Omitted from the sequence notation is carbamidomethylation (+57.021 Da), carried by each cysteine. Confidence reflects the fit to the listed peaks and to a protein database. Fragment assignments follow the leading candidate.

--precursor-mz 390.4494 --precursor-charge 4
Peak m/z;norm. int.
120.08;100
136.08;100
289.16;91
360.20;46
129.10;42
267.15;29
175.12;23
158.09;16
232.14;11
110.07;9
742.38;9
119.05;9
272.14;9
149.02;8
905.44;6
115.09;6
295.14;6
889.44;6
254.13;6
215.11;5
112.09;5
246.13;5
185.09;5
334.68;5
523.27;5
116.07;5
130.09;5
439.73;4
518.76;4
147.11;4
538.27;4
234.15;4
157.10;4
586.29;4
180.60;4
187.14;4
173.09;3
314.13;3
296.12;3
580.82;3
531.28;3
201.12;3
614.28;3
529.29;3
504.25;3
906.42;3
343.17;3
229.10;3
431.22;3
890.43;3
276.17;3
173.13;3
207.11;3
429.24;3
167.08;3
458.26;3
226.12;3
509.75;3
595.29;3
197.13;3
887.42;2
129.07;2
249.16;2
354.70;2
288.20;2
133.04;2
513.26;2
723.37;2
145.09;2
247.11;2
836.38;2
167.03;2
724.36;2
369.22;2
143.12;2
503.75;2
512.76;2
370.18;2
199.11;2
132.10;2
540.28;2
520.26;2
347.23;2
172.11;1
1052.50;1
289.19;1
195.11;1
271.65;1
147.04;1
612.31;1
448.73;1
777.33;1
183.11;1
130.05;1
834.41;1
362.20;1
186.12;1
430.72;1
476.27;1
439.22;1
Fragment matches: 175.12 y1, 232.14 y2, 289.16 y3, 145.09 y3²⁺, 360.20 y4, 180.60 y4²⁺, 523.27 y5, 295.14 b2, 538.27 b4, 595.29 b5, 362.20 b6²⁺, 518.76 b9²⁺, 158.09 y1-NH3, 215.11 y2-NH3, 272.14 y3-NH3, 343.17 y4-NH3, 520.26 b4-H2O, 509.75 b9-H2O²⁺, 267.15 a2, 129.07 internal AG, 157.10 internal PS-CO, 167.08 internal PS-H2O, 185.09 internal PS, 186.12 internal GK, 276.17 internal FK, 296.12 internal PSE-H2O, 314.13 internal PSE, 429.24 internal KDGK, 112.09 imm R-NH3, 120.08 imm F, 136.08 imm Y
Best hit: FFKDGKPSEYAGGR (confidence 0.99)
Modifications: none | Chemical formula: C71H103N19O21 | Calculated mass: 1557.7576 Da | Precursor mass error: +7.0 ppm | Matched intensity: 67% | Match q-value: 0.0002

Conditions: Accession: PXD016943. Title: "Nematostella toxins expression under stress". The sample was obtained from Nematostella vectensis. Proteins were cut into peptides with trypsin. Data were collected with HCD fragmentation on Q Exactive.